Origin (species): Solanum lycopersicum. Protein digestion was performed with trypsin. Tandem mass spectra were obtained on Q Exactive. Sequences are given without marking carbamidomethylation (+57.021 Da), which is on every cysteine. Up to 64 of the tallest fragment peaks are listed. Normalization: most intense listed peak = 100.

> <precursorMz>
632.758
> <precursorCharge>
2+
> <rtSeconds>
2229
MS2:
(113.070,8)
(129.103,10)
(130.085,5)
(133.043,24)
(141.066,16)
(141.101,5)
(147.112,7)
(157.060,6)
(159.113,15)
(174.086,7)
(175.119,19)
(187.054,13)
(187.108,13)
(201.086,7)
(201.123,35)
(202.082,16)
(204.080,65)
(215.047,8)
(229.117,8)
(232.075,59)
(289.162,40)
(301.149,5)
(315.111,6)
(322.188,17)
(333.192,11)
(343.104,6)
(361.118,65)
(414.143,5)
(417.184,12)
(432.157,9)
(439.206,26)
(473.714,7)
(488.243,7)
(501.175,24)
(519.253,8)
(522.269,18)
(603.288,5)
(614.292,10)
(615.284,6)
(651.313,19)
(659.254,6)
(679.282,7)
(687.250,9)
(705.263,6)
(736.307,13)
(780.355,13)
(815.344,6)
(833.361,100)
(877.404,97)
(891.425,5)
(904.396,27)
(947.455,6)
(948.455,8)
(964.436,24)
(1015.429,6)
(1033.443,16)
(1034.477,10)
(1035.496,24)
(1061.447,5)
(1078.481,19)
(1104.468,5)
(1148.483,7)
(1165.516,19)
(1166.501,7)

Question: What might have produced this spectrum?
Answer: CAEAPGCGEWK (0.99)

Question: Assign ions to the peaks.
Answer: 147.112 = y1, 333.192 = y2, 519.253 = y4, 679.282 = y5, 736.307 = y6, 833.361 = y7, 417.184 = y7²⁺, 904.396 = y8, 1033.443 = y9, 1104.468 = y10, 232.075 = b2, 361.118 = b3, 432.157 = b4, 129.103 = y1-H2O, 130.085 = y1-NH3, 815.344 = y7-H2O, 1015.429 = y9-H2O, 343.104 = b3-H2O, 414.143 = b4-H2O, 133.043 = a1, 204.080 = a2, 201.086 = int. AE, 315.111 = int. PGC, 501.175 = int. PGCGE, 687.250 = int. PGCGEW
Likely interfering peptide: VSNSPEEAEFR, charge 2, m/z 632.79; its peaks: 175.119 = y1, 187.108 = b2, 301.149 = b3, 322.188 = y2, 522.269 = y4, 651.313 = y5, 780.355 = y6, 877.404 = y7, 964.436 = y8, 1078.481 = y9, 1165.516 = y10